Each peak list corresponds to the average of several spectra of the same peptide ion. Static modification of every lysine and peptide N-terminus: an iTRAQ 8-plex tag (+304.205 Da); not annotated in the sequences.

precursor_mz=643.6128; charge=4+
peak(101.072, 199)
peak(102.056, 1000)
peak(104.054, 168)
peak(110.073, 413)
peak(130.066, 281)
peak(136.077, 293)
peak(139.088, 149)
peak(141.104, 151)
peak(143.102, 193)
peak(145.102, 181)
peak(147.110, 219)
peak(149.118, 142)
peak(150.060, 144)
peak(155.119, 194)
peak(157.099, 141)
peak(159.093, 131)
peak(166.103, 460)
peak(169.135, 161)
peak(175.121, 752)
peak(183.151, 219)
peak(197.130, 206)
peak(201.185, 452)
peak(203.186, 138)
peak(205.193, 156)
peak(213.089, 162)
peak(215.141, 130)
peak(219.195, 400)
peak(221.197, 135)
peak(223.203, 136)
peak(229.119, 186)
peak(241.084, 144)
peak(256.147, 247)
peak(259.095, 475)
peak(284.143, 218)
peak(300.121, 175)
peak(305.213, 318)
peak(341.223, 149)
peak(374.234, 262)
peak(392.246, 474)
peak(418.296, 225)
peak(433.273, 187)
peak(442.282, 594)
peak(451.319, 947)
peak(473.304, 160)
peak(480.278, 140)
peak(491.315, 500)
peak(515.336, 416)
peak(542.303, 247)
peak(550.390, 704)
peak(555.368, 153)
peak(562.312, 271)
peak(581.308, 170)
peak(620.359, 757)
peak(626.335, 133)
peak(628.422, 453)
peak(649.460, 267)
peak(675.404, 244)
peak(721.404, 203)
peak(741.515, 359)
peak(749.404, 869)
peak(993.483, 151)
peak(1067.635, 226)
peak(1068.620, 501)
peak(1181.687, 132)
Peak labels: 175.121 is y1 +R; 442.282 is y4 +PVA; 555.368 is y5 +L; 433.273 is b1 +Q; 675.404 is b3 +EL; 101.072 is imm(Q); 102.056 is imm(E); 305.213 is whole tag
Suggested sequence: QELLTTLQNLSNDELLPVAR (90%)
Theoretical neutral mass: 2570.4222 Da | Intensity explained: 18% | Bonds covered: 5 of 19 | Protein: Phosphoenolpyruvate carboxylase (ppc, P00864) | Location: 54-73 | Order not fixed by the main ion series: E2-L3, L4-L15, P17-A19

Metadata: The sample was taken from Escherichia coli. Dissociation method: HCD.